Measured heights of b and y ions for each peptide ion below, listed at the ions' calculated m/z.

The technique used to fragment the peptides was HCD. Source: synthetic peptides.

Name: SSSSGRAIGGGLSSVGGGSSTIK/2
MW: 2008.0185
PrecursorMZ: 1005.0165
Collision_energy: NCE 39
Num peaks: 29
147.113 999 y1+
175.071 154 b2+
260.197 648 y2+
361.245 277 y3+
448.277 296 y4+
459.225 118 b11++
515.767 157 b12++
535.309 100 y5+
559.283 131 b13++
562.258 429 b6+
592.330 178 y6+
633.295 232 b7+
649.352 268 y7+
706.373 437 y8+
746.379 463 b8+
803.401 166 b9+
860.422 199 b10+
892.473 80 y10+
917.444 485 b11+
979.505 105 y11+
1030.528 452 b12+
1117.560 296 b13+
1204.592 524 b14+
1263.654 124 y15+
1303.660 326 b15+
1360.682 206 b16+
1417.703 174 b17+
1474.724 141 b18+
1561.756 65 b19+

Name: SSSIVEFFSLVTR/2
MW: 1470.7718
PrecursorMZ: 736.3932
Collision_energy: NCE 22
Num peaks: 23
175.071 35 b2+
175.119 45 y1+
262.103 101 b3+
276.167 150 y2+
375.187 254 b4+
375.235 137 y3+
474.256 235 b5+
488.319 122 y4+
549.303 48 y9++
575.351 304 y5+
603.298 137 b6+
605.845 35 y10++
649.361 69 y11++
722.420 439 y6+
750.367 77 b7+
869.488 593 y7+
897.435 55 b8+
984.467 33 b9+
998.531 999 y8+
1097.599 871 y9+
1196.620 40 b11+
1210.683 69 y10+
1297.715 61 y11+

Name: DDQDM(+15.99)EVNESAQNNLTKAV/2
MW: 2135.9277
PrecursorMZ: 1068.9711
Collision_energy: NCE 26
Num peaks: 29
189.123 29 y2+
231.061 96 b2+
317.218 703 y3+
359.120 163 b3+
418.266 762 y4+
474.147 371 b4+
531.350 278 y5+
621.182 425 b5+
645.393 340 y6+
750.225 827 b6+
759.436 554 y7+
832.401 46 y15++
849.293 831 b7+
887.495 432 y8+
889.915 60 y16++
953.944 113 y17++
958.532 469 y9+
963.336 178 b8+
974.913 28 b17++
1010.432 234 b18++
1045.564 783 y10+
1092.379 475 b9+
1174.606 352 y11+
1179.411 109 b10+
1250.448 60 b11+
1288.649 999 y12+
1378.506 27 b12+
1387.718 248 y13+
1516.760 44 y14+

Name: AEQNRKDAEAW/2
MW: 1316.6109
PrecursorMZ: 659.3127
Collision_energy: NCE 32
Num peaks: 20
201.087 602 b2+
205.097 865 y1+
276.134 665 y2+
329.146 93 b3+
421.709 320 b7++
457.228 434 b8++
521.749 753 b9++
557.268 999 b10++
559.273 227 y9++
599.290 196 b5+
623.794 139 y10++
719.336 69 y6+
727.385 229 b6+
842.411 816 b7+
875.437 40 y7+
913.449 604 b8+
989.480 136 y8+
1042.491 883 b9+
1113.528 402 b10+
1117.538 145 y9+

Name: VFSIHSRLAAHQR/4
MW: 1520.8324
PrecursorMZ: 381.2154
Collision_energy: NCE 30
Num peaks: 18
171.096 29 y4+++
175.119 99 y1+
220.622 42 y3++
247.144 29 b2+
303.178 47 y2+
359.200 461 y9+++
396.895 75 y10+++
425.906 143 y11+++
440.236 65 y3+
469.768 414 y8++
470.772 43 b8++
474.929 69 y12+++
511.274 61 y4+
538.297 999 y9++
582.311 54 y5+
594.839 238 y10++
638.355 395 y11++
695.395 39 y6+

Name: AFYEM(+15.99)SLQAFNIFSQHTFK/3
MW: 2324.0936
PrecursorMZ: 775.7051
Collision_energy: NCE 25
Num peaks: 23
147.113 103 y1+
219.113 359 b2+
382.176 105 b3+
395.229 42 y3+
447.727 90 y7++
511.219 41 b4+
532.288 33 y4+
634.825 41 y10++
670.343 104 y11++
734.373 211 y12++
747.378 307 y6+
790.915 168 y13++
834.431 357 y14++
894.447 361 y7+
907.948 539 y15++
972.470 689 y16++
1007.531 39 y8+
1054.001 999 y17++
1057.466 38 b9+
1121.574 109 y9+
1268.642 49 y10+
1318.577 39 b11+
1339.679 106 y11+